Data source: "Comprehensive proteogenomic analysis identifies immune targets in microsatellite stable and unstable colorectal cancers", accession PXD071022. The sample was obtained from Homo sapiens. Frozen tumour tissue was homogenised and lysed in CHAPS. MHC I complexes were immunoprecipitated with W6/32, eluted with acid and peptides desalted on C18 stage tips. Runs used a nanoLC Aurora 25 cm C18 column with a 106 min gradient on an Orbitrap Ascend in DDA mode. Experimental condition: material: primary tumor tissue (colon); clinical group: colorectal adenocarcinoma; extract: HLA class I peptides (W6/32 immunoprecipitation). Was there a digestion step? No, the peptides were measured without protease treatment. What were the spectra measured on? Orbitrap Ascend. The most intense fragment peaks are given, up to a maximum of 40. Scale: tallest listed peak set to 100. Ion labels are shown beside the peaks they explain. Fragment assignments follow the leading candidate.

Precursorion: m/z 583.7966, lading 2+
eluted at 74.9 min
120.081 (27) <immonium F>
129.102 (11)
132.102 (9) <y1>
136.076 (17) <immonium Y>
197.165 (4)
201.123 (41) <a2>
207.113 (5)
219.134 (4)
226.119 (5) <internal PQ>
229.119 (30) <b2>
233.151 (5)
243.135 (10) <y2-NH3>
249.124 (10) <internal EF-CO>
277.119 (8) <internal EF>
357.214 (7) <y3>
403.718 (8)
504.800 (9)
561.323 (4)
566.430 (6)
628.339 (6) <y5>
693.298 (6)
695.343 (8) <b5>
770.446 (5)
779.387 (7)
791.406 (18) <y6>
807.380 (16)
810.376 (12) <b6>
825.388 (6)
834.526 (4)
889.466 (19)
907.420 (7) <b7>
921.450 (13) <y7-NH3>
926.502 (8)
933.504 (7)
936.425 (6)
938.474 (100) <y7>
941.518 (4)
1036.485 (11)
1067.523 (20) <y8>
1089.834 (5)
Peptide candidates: {"VEFYRDPQL": "99%"}
Modified residues: none
Formula: C54H79N13O16
Calculated mass: 1165.5768 Da
Error: +1.6 ppm
Cleavages seen: 8 of 8
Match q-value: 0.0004
Protein match: Envoplakin (EVPL, Q92817)
Residues: 960-968
Measured neutral mass: 1165.579 Da
Stretches of unproven order: none